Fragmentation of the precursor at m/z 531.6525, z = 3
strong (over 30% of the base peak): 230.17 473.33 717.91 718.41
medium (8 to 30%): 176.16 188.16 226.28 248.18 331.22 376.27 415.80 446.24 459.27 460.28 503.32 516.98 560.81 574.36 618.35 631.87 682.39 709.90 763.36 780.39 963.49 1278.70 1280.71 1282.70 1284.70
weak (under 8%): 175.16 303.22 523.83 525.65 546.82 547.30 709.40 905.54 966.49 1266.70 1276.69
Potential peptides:
* (+229.16)-TDTSEK(+229.16)PK(+229.16) - confident, 99%
Calculated monoisotopic mass: 1591.9390 Da | Precursor mass error: -2.1 ppm | Stretches of unproven order: S4-E5
Annotation: 230.17: cleaved tag; 303.22: a1; 331.22: b1; 376.27: y1; 415.80: y3 2+; 446.24: b2; 473.33: y2; 523.83: y5 2+; 525.65: precursor-H2O 3+; 560.81: b6 2+; 574.36: y6 2+; 631.87: y7 2+; 763.36: b5

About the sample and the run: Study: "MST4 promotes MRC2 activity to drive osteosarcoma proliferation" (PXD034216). Sample: Homo sapiens. Proteins were proteolysed with trypsin. MS instrument: Orbitrap Fusion | fragmentation: HCD.